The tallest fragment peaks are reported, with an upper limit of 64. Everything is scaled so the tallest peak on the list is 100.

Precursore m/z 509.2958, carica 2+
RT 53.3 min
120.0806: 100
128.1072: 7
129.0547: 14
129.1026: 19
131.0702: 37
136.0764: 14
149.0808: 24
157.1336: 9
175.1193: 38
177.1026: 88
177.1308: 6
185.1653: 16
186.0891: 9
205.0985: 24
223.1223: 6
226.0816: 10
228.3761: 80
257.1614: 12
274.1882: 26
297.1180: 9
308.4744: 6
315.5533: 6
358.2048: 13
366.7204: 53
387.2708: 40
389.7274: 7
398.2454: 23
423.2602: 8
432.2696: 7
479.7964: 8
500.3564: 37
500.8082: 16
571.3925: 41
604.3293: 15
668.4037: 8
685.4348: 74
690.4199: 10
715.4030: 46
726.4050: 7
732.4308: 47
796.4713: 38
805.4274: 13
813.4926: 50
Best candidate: GFQNALIVR
Reliability: fairly high, 85%
Competing matches: GFQNAILVR [very low, 15%]
I/L variants: identical fragment masses.
Modified residues: none
Elemental formula: C46H76N14O12
Backbone bonds with an ion: 7 of 8
Neutral mass: 1016.577 Da
Explained peaks for the first candidate:
- y1, 175.1193
- y2, 274.1882
- y3, 387.2708
- y4, 500.3564
- y5, 571.3925
- y6, 685.4348
- y7, 813.4926
- b2, 205.0985
- y2-NH3, 257.1614
- y6-NH3, 668.4037
- y7-NH3, 796.4713
- a2, 177.1026
- NA internal, 186.0891
- F immonium, 120.0806

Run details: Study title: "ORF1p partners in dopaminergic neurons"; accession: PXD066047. The study's record names Homo sapiens and Mus musculus. The sample: material: differentiated dopaminergic neurons. Digested with trypsin. Spectra were recorded on Orbitrap Exploris 480 using HCD fragmentation.